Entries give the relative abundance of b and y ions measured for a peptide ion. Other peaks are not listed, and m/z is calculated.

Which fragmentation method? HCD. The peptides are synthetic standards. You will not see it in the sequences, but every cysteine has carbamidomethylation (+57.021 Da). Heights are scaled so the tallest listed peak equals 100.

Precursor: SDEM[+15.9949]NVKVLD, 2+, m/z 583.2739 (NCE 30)
134.04 98 y1
203.07 55 b2
247.13 94 y2
332.11 24 b3
346.20 8 y3
410.68 9 b7^2
460.21 15 b8^2
474.29 61 y4
479.14 13 b4
482.24 12 y8^2
516.76 10 b9^2
573.36 12 y5
593.19 13 b5
687.40 27 y6
692.26 60 b6
820.35 28 b7
834.44 17 y7
919.42 100 b8
963.48 8 y8

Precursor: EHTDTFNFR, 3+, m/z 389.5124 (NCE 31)
175.12 47 y1
267.11 45 b2
322.19 33 y2
368.16 5 b3
436.23 100 y3
483.18 20 b4
583.30 17 y4

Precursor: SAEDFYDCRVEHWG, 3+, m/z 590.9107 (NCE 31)
159.08 97 b2
262.12 39 y2
288.12 16 b3
399.18 22 y3
403.15 11 b4
472.21 38 y7^2
528.22 6 y4
529.73 28 y8^2
550.21 5 b5
611.26 48 y9^2
684.79 56 y10^2
742.31 72 y11^2
755.31 12 b12^2
806.83 100 y12^2
842.35 18 y13^2
943.42 11 y7
1058.45 14 y8
1221.51 10 y9

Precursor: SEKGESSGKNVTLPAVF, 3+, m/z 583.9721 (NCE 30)
166.09 100 y1
217.08 5 b2
265.15 20 y2
345.18 2 b3
402.20 4 b4
433.24 11 y4
502.74 2 b10^2
531.24 8 b5
552.27 4 b11^2
602.79 11 b12^2
618.27 3 b6
659.34 65 b13^2
705.30 2 b7
707.86 6 b14^2
743.38 42 b15^2
792.92 11 b16^2
890.42 2 b9
1103.53 3 b11
1204.58 1 b12
1317.66 4 b13

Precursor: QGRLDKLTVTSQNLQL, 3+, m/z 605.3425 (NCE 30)
132.10 40 y1
260.16 21 y2
342.19 3 b3
349.70 1 b6^2
373.24 2 y3
406.24 6 b7^2
455.27 3 b4
456.77 4 b8^2
506.30 7 b9^2
556.82 6 b10^2
570.30 10 b5
600.34 16 b11^2
615.35 2 y5
664.37 34 b12^2
698.39 7 b6
721.39 100 b13^2
777.93 22 b14^2
811.48 6 b7
841.96 11 b15^2
912.53 3 b8
1011.59 5 b9
1112.64 2 b10